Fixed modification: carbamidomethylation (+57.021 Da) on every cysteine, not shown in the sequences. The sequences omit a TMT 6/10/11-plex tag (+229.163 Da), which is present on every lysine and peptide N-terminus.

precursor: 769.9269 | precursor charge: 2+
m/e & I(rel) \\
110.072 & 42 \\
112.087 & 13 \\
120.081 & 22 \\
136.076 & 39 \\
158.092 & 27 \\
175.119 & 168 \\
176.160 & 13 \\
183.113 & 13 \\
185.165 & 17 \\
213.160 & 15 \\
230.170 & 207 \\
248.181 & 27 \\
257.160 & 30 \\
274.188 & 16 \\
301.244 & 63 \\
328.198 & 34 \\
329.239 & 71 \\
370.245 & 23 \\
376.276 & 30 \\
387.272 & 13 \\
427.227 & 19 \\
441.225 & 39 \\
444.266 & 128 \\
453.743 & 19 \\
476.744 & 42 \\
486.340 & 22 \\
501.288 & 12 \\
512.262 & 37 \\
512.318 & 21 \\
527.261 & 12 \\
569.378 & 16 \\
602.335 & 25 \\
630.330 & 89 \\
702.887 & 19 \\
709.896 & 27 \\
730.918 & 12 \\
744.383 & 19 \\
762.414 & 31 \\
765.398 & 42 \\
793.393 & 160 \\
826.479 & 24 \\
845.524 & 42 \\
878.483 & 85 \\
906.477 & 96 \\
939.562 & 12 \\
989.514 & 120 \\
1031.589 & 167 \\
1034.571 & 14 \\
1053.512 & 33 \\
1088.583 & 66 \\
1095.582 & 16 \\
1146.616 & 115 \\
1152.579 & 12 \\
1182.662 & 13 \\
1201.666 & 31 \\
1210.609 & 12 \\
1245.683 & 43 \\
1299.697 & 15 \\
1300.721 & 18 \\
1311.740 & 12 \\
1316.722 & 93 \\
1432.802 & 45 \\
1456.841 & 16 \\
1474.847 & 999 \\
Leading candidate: VDGEYIM(+15.99)VLVR (secure, 99%)
Calculated mass: 1537.8377 Da
Error: +1.0 ppm
Share of listed intensity explained: 52%
Bonds covered: 10 of 10
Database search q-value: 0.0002
Source protein: Proline--tRNA ligase (proS, Q99UK9)
Taxon: Staphylococcus aureus
Neutral mass: 1537.839 Da
Residues the ladder does not order: none
Peak labels: 175.119 -> y1+, 274.188 -> y2+, 387.272 -> y3+, 486.340 -> y4+, 1095.582 -> y9+, 1210.609 -> y10+, 329.239 -> b1+, 444.266 -> b2+, 501.288 -> b3+, 630.330 -> b4+, 793.393 -> b5+, 906.477 -> b6+, 1053.512 -> b7+, 1152.579 -> b8+, 158.092 -> y1-NH3+, 257.160 -> y2-NH3+, 370.245 -> y3-NH3+, 569.378 -> y5-CH4SO+, 845.524 -> y7-CH4SO+, 1031.589 -> y9-CH4SO+, 1146.616 -> y10-CH4SO+, 989.514 -> b7-CH4SO+, 1088.583 -> b8-CH4SO+, 1201.666 -> b9-CH4SO+, 301.244 -> a1+, 602.335 -> a4+, 765.398 -> a5+, 878.483 -> a6+, 112.087 -> imm. R-NH3, 136.076 -> imm. Y, 230.170 -> cleaved tag

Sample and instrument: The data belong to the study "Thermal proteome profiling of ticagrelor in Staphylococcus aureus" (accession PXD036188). The specimen is from Staphylococcus aureus. Conditions of this sample: tmt mix: ticagrelor doses and temperatures (2D thermal proteome profiling). Peptides were generated by digestion with trypsin. The instrument used was Q Exactive.